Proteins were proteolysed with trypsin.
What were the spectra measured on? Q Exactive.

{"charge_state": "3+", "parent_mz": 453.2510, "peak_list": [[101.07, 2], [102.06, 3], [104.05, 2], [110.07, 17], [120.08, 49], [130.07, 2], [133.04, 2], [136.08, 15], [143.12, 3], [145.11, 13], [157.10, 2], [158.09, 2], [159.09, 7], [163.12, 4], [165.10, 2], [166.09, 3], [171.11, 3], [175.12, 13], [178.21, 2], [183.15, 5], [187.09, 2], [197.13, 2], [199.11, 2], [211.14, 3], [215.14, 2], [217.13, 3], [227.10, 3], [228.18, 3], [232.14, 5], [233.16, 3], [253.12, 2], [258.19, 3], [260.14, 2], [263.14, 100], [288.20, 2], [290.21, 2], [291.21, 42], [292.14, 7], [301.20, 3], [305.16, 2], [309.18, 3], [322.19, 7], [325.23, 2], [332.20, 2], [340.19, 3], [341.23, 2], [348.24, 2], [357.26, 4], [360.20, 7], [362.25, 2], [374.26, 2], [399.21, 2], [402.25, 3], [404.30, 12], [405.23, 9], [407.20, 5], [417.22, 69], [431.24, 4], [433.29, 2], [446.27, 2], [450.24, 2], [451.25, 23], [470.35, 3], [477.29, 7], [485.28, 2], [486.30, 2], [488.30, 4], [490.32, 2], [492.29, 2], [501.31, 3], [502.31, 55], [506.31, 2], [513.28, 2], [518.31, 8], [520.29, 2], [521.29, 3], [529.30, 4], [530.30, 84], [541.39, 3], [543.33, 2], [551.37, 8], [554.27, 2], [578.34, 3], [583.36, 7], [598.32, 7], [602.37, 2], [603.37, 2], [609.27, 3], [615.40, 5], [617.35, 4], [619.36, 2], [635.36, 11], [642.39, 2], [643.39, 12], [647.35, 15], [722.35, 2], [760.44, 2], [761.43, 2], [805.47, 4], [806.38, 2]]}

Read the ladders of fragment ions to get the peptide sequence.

Precursor at m/z 453.2510 and 3+, hence neutral mass 1356.731 Da.

y-ion ladder, read starting at the C-terminus, from H2O plus a proton (19.018):
y1 291.21: +272.19 = K(+144.10)
y2 451.25: +160.04 = C(+57.02)
y3 598.32: +147.07 = F
From: last y ion; to: whole peptide (MH+); difference: 759.42 = a stretch that the mass alone does not identify

The b series goes from the N-terminus, and its starting value is a proton (1.007):
b1 292.14: +291.13 = M(+15.99) with the terminal +144.10
b2 405.23: +113.09 = L/I
b3 518.31: +113.08 = L/I
b4 647.35: +129.04 = E
b5 760.44: +113.09 = L/I
From the last b ion to the whole peptide (MH+ - H2O): 579.29 = a stretch that the mass alone does not identify

With a calculated mass of 1356.739 Da, [iTRAQ4plex]-M[Oxidation]LLELFC[Carbamidomethyl]K[iTRAQ4plex] is the matched peptide. Caveat: nothing in these steps tells L from I.

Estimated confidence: 99%
Annotated peaks: 291.21 (y1), 451.25 (y2), 598.32 (y3), 292.14 (b1), 405.23 (b2), 518.31 (b3), 647.35 (b4), 760.44 (b5), 341.23 (b2-CH4SO), 583.36 (b4-CH4SO), 490.32 (a3), 619.36 (a4), 102.06 (Imm-E), 104.05 (Imm-M), 120.08 (Imm-F), 133.04 (Imm-C(cam)), 145.11 (whole tag)